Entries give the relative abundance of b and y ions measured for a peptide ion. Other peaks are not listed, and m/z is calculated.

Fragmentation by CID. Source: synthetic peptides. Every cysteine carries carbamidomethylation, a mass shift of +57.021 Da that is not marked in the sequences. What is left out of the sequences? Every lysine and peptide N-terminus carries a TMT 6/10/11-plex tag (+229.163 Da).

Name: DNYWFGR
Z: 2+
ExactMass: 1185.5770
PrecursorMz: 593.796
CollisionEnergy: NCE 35
mzs: [842.394, 808.383, 345.197, 622.303, 955.451, 1012.473, 459.240, 728.352, 565.288, 379.209, 175.119, 232.140]
intensities: [1000, 930, 680, 680, 490, 400, 270, 210, 200, 110, 80, 50]
assignment: ["y6", "b4", "b1", "b3", "b5", "b6", "b2", "y5", "y4", "y3", "y1", "y2"]

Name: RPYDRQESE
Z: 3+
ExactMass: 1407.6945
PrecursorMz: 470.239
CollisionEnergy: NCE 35
mzs: [381.211, 459.261, 648.295, 386.271, 463.696, 235.092, 512.223, 148.060, 193.639, 364.135, 587.812, 631.328, 763.322, 323.697, 492.194, 761.414, 1023.438, 242.166, 483.324, 646.387]
intensities: [1000, 481, 365, 211, 173, 115, 96, 58, 58, 58, 58, 58, 58, 38, 38, 38, 38, 19, 19, 19]
assignment: ["b4(2+)", "b5(2+)", "y5", "b1", "y7(2+)", "y2", "y8(2+)", "y1", "b1(2+)", "y3", "b7(2+)", "b8(2+)", "y6", "b3(2+)", "y4", "b4", "y8", "b2(2+)", "b2", "b3"]

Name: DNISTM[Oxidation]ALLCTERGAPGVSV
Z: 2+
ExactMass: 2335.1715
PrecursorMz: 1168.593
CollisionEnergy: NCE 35
mzs: [1066.537, 939.966, 1110.053, 1132.542, 742.421, 1245.626, 458.261, 1091.560, 1878.925, 1017.003, 972.511, 1358.710, 459.240, 1429.747, 1764.862, 659.356, 1204.645, 572.324, 875.937, 1991.989, 345.197, 760.404, 978.476, 871.463, 904.448, 1677.830, 907.439, 1594.765, 1364.675, 988.493, 1576.782, 1750.867, 1877.946, 715.377, 882.935, 996.498, 1465.723, 1975.978, 586.320]
intensities: [1000, 644, 562, 534, 507, 493, 397, 384, 343, 315, 301, 288, 260, 233, 233, 219, 219, 205, 205, 192, 178, 164, 151, 123, 123, 123, 110, 110, 82, 68, 68, 41, 41, 27, 27, 27, 27, 27, 14]
assignment: ["b18(2+)", "b15(2+)", "b19(2+)", "y11", "y8", "y12", "y5", "b8", "b15", "b17(2+)", "y10", "y13", "b2", "y14", "y17", "b4", "b9", "b3", "b13(2+)", "y19", "b1", "b5", "b7", "y9", "b14(2+)", "y16", "b6", "b12", "b10", "b16(2+)", "y15", "b13", "y18", "y14(2+)", "y17(2+)", "y19(2+)", "b11", "b16", "y7"]

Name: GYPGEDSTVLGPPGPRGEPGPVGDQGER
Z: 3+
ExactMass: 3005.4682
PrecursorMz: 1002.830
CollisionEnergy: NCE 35
mzs: [1259.624, 1080.046, 1279.118, 489.242, 848.399, 1416.686, 1011.485, 450.255, 1137.559, 1248.631, 1305.652, 879.930, 733.372, 851.419, 936.472, 986.006, 1036.479, 1075.539, 1135.547, 933.981, 1173.600, 1197.549, 1230.591, 604.329, 725.855, 905.470, 1323.653, 1360.649, 1402.705, 287.192, 661.290, 857.411, 935.431, 1202.080, 1352.164, 1556.779]
intensities: [1000, 460, 460, 250, 240, 180, 170, 110, 100, 90, 80, 50, 40, 40, 40, 40, 40, 40, 40, 30, 30, 30, 30, 20, 20, 20, 20, 20, 20, 10, 10, 10, 10, 10, 10, 10]
assignment: ["b24(2+)", "y22(2+)", "y26(2+)", "y4", "b6", "b27(2+)", "y10", "b2", "y23(2+)", "b10", "b11", "y18(2+)", "b5", "y17(2+)", "y19(2+)", "y20(2+)", "b8", "b20(2+)", "b9", "b17(2+)", "b22(2+)", "y12", "y25(2+)", "b4", "y14(2+)", "b16(2+)", "b25(2+)", "y27(2+)", "b12", "b1", "y6", "y8", "b7", "y24(2+)", "b26(2+)", "b14"]

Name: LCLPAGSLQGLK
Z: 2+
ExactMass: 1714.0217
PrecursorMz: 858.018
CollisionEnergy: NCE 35
mzs: [1099.667, 503.285, 616.369, 1372.782, 546.381, 376.276, 931.577, 1212.751, 343.254, 1339.760, 1169.655, 784.459, 674.440, 928.512, 787.524, 841.480, 874.556, 1002.615, 1041.596, 1226.677, 489.360, 550.337, 713.422]
intensities: [1000, 480, 450, 190, 170, 140, 130, 130, 120, 120, 100, 90, 80, 70, 60, 50, 50, 50, 50, 50, 40, 30, 20]
assignment: ["y9", "b2", "b3", "y11", "y3", "y1", "y7", "y10", "b1", "b11", "b9", "b5", "y4", "b7", "y5", "b6", "y6", "y8", "b8", "b10", "y2", "y9(2+)", "b4"]

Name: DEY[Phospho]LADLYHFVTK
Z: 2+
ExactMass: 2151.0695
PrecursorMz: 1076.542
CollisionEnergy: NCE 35
mzs: [1016.418, 1136.667, 723.460, 1023.582, 860.519, 1129.502, 477.323, 1292.565, 376.276, 904.447, 901.391, 1322.731, 1251.693, 1576.692, 830.353, 576.392, 1429.624, 717.269, 474.240, 718.411, 1675.761, 345.197, 838.384, 888.908, 1435.815, 1678.844, 1807.887, 1776.808, 512.295, 839.926, 626.350, 661.869, 715.316]
intensities: [1000, 510, 350, 350, 310, 210, 190, 190, 170, 150, 140, 140, 120, 120, 100, 90, 90, 80, 70, 70, 70, 60, 60, 50, 50, 50, 50, 40, 30, 30, 20, 20, 20]
assignment: ["b6", "y7", "y4", "y6", "y5", "b7", "y2", "b8", "y1", "y12(2+)", "b5", "y9", "y8", "b10", "b4", "y3", "b9", "b3", "b2", "y10(2+)", "b11", "b1", "b11(2+)", "b12(2+)", "y10", "y11", "y12", "b12", "y6(2+)", "y11(2+)", "y8(2+)", "y9(2+)", "b9(2+)"]